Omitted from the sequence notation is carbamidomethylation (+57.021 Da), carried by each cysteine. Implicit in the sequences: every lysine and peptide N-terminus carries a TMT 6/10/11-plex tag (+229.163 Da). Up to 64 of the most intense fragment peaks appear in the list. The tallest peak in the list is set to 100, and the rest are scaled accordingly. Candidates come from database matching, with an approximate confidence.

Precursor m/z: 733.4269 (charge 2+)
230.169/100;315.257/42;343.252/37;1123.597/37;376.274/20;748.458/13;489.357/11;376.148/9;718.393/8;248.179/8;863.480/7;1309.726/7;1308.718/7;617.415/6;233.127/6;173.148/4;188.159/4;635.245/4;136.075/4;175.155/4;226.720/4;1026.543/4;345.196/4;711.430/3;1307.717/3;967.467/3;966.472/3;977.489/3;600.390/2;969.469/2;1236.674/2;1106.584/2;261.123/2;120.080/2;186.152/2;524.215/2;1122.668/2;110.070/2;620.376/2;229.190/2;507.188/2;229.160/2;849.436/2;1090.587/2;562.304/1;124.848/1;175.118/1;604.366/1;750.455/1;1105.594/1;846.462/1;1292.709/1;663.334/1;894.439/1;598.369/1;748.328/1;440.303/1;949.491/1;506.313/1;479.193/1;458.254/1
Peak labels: 376.274 [y1 +K], 489.357 [y2 +L], 617.415 [y3 +Q], 748.458 [y4 +M], 863.480 [y5 +D], 1026.543 [y6 +Y], 1123.597 [y7 +P], 562.304 [y7++], 343.252 [b1 +I], 440.303 [b2 +P], 718.393 [b4 +YD], 849.436 [b5 +M], 977.489 [b6 +Q], 600.390 [y3-NH3], 846.462 [y5-NH3], 1105.594 [y7-H2O], 315.257 [a1], 949.491 [a6], 233.127 [int(PY-CO)], 261.123 [int(PY)], 376.148 [int(PYD)], 507.188 [int(PYDM)], 635.245 [int(PYDMQ)], 748.328 [int(PYDMQL)], 136.075 [immonium Y], 230.169 [whole tag]
Suggested sequence: IPYDMQLK
Conf.: confident, 99%
Lower-ranked matches: -
Mods: only the fixed ones | Theoretical neutral mass: 1464.8416 Da | Precursor error: -1.6 ppm | Bonds covered: 7 of 7 | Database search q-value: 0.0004 | Protein's organism: Arabidopsis thaliana | Order not fixed by the main ion series: none

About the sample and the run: The sample material stems from Arabidopsis thaliana. Experimental condition: material: whole seedlings. Cleavage enzyme: trypsin. The peptide ions were fragmented by HCD; the mass spectrometer was Q Exactive.